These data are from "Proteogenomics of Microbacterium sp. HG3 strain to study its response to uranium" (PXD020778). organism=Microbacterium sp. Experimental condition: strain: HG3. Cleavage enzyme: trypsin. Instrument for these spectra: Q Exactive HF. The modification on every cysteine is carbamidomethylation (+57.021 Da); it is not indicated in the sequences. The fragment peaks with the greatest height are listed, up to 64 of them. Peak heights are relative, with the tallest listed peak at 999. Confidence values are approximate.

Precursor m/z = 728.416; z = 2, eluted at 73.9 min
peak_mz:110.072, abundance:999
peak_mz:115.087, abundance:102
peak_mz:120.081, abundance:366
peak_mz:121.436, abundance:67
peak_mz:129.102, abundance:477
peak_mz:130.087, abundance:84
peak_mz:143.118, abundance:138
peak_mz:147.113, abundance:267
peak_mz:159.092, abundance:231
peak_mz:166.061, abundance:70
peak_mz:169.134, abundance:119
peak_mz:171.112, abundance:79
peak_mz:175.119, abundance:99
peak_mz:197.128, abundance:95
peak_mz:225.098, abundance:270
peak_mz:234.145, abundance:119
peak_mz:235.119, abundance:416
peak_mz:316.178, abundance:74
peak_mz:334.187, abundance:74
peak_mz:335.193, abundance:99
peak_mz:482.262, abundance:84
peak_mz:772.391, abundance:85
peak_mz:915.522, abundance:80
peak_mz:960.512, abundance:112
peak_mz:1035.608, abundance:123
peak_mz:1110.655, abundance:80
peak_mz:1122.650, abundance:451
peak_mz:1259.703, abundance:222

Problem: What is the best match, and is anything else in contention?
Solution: VPHSVLVELFTSK 99%

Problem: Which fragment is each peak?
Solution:
imm. H 110.07
imm. F 120.08
y1-H2O+ 129.10
y1-NH3+ 130.09
y1+ 147.11
a2+ 169.13
b2+ 197.13
internal HS 225.10
y2+ 234.15
internal PH 235.12
b3-H2O+ 316.18
b3+ 334.19
y3+ 335.19
y4+ 482.26
y9+ 1035.61
y10+ 1122.65
y11+ 1259.70

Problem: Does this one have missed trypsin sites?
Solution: There are none.

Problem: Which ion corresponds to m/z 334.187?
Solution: The peak at m/z 334.187 is assigned to b3+, which represents the first 3 residues (VPH), charge 1+.

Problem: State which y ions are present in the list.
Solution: y1, y2, y3, y4, y9, y10 and y11.

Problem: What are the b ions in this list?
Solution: b2 and b3.